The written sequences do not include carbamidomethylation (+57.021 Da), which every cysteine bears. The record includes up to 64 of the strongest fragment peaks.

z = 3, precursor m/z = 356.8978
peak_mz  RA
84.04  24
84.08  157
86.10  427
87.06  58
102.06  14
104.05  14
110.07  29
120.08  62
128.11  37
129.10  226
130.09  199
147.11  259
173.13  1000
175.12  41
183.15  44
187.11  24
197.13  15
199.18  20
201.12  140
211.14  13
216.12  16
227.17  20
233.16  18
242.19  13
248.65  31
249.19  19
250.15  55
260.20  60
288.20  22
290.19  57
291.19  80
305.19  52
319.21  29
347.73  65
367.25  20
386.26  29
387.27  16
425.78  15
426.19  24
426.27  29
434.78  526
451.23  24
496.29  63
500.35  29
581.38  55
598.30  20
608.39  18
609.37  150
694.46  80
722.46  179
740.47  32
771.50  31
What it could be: {"SLPLREILK": "99%"}
Monoisotopic mass: 1067.6703 Da; Share of listed intensity explained: 79%; Bond coverage: 4 of 8; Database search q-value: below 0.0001; Measured neutral mass: 1067.672 Da
Ions assigned: 147.11 (y1) | 260.20 (y2) | 771.50 (y6) | 386.26 (y6++) | 434.78 (y7++) | 290.19 (y7+++) | 201.12 (b2) | 129.10 (y1-H2O) | 130.09 (y1-NH3) | 242.19 (y2-H2O) | 425.78 (y7-H2O++) | 426.27 (y7-NH3++) | 173.13 (a2) | 183.15 (int. LP-CO) | 199.18 (int. IL-CO) | 211.14 (int. LP) | 227.17 (int. IL) | 367.25 (int. PLR) | 496.29 (int. PLRE) | 609.37 (int. PLREI) | 722.46 (int. PLREIL) | 84.04 (immonium E-H2O) | 84.08 (immonium K-NH3) | 86.10 (immonium L/I) | 102.06 (immonium E)

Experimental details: Taxonomy: Nasonia vitripennis. Proteins were cut into peptides with trypsin. The mass spectrometer was Q Exactive HF.